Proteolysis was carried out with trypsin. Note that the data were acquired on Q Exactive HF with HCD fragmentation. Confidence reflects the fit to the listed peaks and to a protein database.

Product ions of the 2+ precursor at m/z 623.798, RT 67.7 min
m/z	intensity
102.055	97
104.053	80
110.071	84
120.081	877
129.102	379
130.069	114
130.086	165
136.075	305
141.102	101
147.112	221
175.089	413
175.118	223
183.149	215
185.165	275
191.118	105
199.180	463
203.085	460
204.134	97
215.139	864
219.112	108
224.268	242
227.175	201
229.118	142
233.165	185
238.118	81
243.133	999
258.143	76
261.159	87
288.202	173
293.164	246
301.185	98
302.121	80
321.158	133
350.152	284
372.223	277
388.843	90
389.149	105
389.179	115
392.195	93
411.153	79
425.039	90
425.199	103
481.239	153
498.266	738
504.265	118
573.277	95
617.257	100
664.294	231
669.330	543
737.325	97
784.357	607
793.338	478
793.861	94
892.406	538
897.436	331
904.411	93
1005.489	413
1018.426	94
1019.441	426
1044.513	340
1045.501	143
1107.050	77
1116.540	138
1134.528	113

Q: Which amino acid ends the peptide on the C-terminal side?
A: R (arginine).

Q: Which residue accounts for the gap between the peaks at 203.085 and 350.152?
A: Delta = 147.067; match: phenylalanine (F) (residue mass 147.068).

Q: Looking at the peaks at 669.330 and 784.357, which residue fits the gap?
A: A residue mass of 115.027, that of aspartate (D), matches the observed gap of 115.027.

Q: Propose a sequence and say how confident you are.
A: MAFLDGNPPER - secure

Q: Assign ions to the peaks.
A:
m/z 120.081: immonium F
m/z 498.266: y_4
m/z 784.357: y_7
m/z 669.330: y_6
m/z 203.085: b_2
m/z 175.089: a_2
m/z 1044.513: y_9
m/z 897.436: y_8
m/z 350.152: b_3
m/z 175.118: y_1
m/z 481.239: y_4-NH3
m/z 102.055: immonium E
m/z 104.053: immonium M
Probable co-eluting peptide: LEIVEC[Carbamidomethyl]DLEK (2+), giving y_1 147.112, b_2 243.133, y_4 504.265, y_5 664.294, y_6 793.338, y_7 892.406, y_8 1005.489, y_9 1134.528